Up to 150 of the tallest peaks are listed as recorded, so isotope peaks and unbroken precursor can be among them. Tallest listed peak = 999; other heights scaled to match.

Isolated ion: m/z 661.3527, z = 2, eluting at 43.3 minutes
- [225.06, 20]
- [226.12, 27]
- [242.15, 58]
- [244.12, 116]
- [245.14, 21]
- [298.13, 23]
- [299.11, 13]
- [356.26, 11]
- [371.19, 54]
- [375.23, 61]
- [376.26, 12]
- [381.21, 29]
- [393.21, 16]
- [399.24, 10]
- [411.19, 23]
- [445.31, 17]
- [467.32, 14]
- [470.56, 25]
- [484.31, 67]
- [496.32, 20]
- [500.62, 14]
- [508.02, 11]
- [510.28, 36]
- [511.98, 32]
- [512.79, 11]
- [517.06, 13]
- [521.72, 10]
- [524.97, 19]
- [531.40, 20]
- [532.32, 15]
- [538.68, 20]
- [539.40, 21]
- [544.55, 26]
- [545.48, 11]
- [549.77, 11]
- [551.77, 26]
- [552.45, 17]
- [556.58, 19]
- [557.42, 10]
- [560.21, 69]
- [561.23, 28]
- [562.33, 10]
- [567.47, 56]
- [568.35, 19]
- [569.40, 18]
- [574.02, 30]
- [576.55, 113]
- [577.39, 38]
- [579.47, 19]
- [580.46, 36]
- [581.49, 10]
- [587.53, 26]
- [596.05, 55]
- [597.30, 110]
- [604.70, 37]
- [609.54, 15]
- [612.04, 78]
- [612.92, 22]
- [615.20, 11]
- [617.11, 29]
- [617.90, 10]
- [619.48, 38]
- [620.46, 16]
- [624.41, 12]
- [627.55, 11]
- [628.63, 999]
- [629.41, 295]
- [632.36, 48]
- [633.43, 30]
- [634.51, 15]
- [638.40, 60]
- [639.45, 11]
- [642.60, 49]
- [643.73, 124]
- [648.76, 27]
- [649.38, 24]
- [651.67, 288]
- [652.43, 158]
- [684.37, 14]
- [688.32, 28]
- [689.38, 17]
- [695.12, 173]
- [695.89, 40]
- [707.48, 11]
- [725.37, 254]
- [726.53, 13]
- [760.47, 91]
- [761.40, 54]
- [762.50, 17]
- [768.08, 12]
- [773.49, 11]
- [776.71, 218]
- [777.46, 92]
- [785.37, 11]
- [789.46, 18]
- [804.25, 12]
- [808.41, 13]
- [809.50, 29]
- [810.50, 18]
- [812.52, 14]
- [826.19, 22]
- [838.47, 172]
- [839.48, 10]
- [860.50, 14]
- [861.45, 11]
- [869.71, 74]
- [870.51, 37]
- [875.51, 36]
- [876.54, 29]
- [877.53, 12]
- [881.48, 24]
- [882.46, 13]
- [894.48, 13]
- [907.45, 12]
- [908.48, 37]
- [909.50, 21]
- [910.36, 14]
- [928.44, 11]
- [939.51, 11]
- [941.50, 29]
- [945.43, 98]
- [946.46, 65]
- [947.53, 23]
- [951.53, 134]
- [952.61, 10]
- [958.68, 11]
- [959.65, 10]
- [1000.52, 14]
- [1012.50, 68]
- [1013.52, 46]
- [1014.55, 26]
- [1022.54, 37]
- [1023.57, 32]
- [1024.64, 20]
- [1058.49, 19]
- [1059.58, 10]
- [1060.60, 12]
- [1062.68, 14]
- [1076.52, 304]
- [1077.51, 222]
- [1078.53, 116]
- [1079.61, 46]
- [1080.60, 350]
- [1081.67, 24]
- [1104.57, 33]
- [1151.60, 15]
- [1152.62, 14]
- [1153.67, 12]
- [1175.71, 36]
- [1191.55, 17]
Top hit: IQELLSQEYAK [high]
Calculated monoisotopic mass: 1320.6925 Da
Precursor error: -1.3 ppm
Bonds covered: 9 of 10
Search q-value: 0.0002
Protein match: Glutathione hydrolase proenzyme (ggt, Q18C54)
Location: 323-333
Organism: Clostridioides difficile
Observed mass: 1320.691 Da
Stretches of unproven order: I1-Q2
Fragment annotation:
- b2, 242.15
- b3, 371.19
- y3, 381.21
- b4, 484.31
- y4, 510.28
- b5, 597.30
- y5, 638.40
- y5 M+1, 639.45
- y6, 725.37
- y6 M+1, 726.53
- y7, 838.47
- y7 M+1, 839.48
- b8, 941.50
- y8, 951.53
- y8 M+1, 952.61
- y9, 1080.60
- y9 M+1, 1081.67
- b9, 1104.57
- b10, 1175.71

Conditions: Sample source (organism): Clostridioides difficile 630. Cleaved with trypsin. Fragmentation by CID; spectra measured on LTQ Orbitrap Velos. Low-resolution MS/MS; allow 0.5 m/z on fragment masses.